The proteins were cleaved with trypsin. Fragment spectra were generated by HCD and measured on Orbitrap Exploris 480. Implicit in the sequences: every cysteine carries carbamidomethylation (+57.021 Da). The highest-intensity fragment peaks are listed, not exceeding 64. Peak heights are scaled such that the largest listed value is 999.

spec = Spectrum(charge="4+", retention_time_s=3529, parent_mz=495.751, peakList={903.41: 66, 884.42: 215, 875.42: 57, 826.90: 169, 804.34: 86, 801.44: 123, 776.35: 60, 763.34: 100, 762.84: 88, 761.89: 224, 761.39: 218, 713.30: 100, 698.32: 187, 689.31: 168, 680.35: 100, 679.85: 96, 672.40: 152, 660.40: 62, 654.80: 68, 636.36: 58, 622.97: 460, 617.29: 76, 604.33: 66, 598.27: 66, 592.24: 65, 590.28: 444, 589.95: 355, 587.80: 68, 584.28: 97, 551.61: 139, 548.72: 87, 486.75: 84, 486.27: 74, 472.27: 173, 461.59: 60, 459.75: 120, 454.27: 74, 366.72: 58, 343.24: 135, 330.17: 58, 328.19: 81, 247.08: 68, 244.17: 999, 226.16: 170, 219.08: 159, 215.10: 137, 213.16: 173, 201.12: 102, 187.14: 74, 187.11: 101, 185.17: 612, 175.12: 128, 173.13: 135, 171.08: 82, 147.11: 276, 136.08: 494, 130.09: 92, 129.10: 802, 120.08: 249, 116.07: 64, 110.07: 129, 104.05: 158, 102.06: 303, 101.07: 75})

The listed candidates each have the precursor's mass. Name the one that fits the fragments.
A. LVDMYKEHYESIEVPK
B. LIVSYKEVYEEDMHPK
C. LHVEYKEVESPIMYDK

Candidate A: LVDMYKEHYESIEVPK. Matches (b and y ions) = 18 for A, 3 for B and 2 for C.

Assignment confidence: 99%
Fragment assignments: 244.17 is y2 | 129.10 is y1-H2O | 185.17 is a2 | 136.08 is imm. Y | 622.97 is y15^3 | 590.28 is b9^2 | 589.95 is y14^3 | 102.06 is imm. E | 147.11 is y1 | 761.89 is y12^2+i | 761.39 is y12^2 | 884.42 is y14^2 | 698.32 is b11^2 | 472.27 is y4 | 213.16 is b2 | 226.16 is y2-H2O | 826.90 is y13^2 | 689.31 is b11-H2O^2 | 219.08 is int. DM-CO | 104.05 is imm. M | 672.40 is y6 | 551.61 is y13^3 | 215.10 is int. VD | 343.24 is y3 | 173.13 is int. SI-CO | 110.07 is imm. H | 801.44 is y7 | 201.12 is int. SI | 187.11 is int. VD-CO | 680.35 is y11^2+i | 679.85 is y11^2 | 130.09 is y1-NH3 | 328.19 is b3 | 454.27 is y4-H2O | 247.08 is int. DM | 654.80 is b10^2 | 330.17 is int. ESI | 875.42 is y14-H2O^2